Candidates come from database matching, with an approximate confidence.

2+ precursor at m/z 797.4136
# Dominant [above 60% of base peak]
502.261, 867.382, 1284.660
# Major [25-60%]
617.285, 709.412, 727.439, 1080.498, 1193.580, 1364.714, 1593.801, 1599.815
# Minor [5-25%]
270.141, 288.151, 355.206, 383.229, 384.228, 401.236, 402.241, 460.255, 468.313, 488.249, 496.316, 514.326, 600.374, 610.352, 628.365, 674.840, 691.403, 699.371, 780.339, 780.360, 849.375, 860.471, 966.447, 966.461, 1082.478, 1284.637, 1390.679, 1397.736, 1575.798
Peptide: SVTLLNVSYDPTRE
Assignment confidence: almost certain, 99%
Other candidates: none found
Modifications: none | Formula: C69H112N18O25 | Theoretical neutral mass: 1592.8046 Da | Mass error: +5.0 ppm | Explained intensity: 64% | Backbone bonds with an ion: 8 of 13 | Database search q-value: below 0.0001 | Taxon: Caulobacter vibrioides | Observed mass: 1592.813 Da | Order taken from the database: S1-T3, P11-E14
Fragment annotation:
b_3-H2O	270.141
b_3	288.151
internal-PTR	355.206
b_4-H2O	383.229
b_4	401.236
b_5-H2O	496.316
y_4	502.261
b_5	514.326
a_6	600.374
b_6-H2O	610.352
y_5	617.285
b_6	628.365
b_7-H2O	709.412
b_7	727.439
y_6	780.360
y_7-H2O	849.375
y_7	867.382
y_8	966.447
y_9	1080.498
y_10	1193.580
y_12-NH3	1390.679
precursor	1593.801

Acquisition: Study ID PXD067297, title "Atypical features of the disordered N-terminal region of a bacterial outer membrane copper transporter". The sample material stems from Caulobacter vibrioides NA1000. Conditions of this sample: strain: NA1000; medium: PYE. The protein sample was treated with trypsin for digestion. The instrument used was timsTOF Pro.